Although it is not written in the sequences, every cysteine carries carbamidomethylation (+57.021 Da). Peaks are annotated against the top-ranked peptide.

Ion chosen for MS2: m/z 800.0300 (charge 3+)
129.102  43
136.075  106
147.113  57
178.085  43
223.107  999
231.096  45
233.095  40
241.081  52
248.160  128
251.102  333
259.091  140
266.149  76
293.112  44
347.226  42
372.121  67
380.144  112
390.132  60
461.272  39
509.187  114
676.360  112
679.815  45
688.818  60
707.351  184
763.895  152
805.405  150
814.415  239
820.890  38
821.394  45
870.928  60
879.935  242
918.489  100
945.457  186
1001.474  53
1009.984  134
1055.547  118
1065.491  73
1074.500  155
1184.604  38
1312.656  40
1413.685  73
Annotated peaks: 147.11 -> y1, 248.16 -> y2, 347.23 -> y3, 461.27 -> y4, 676.36 -> y6, 805.41 -> y7, 918.49 -> y8, 1055.55 -> y9, 1312.66 -> y11, 1413.69 -> y12, 707.35 -> y12^2, 763.90 -> y13^2, 814.42 -> y14^2, 879.94 -> y15^2, 945.46 -> y16^2, 1009.98 -> y17^2, 1074.50 -> y18^2, 251.10 -> b2, 380.14 -> b3, 509.19 -> b4, 129.10 -> y1-H2O, 870.93 -> y15-H2O^2, 1001.47 -> y17-NH3^2, 1065.49 -> y18-H2O^2, 233.10 -> b2-H2O, 223.11 -> a2, 231.10 -> int TE, 241.08 -> int EE-H2O, 259.09 -> int EE, 293.11 -> int YE, 372.12 -> int EEM-H2O, 390.13 -> int EEM, 136.08 -> Y immonium
Putative peptide: SYEEMMTLTEQHLESQNVTK
Estimated confidence: high
Not ruled out: nothing close
PTMs: none; Molecular formula: C100H160N26O38S2; Monoisotopic mass: 2397.0828 Da; Precursor mass error: -6.1 ppm; Backbone bonds with an ion: 16 of 19; Protein: Protein Smaug homolog 2 (SAMD4B, Q5PRF9); Organism: Homo sapiens; Neutral mass: 2397.068 Da; Order not fixed by the main ion series: S1-Y2, E10-Q11, S15-Q16

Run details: The specimen is from Homo sapiens. Ion dissociation was performed by HCD.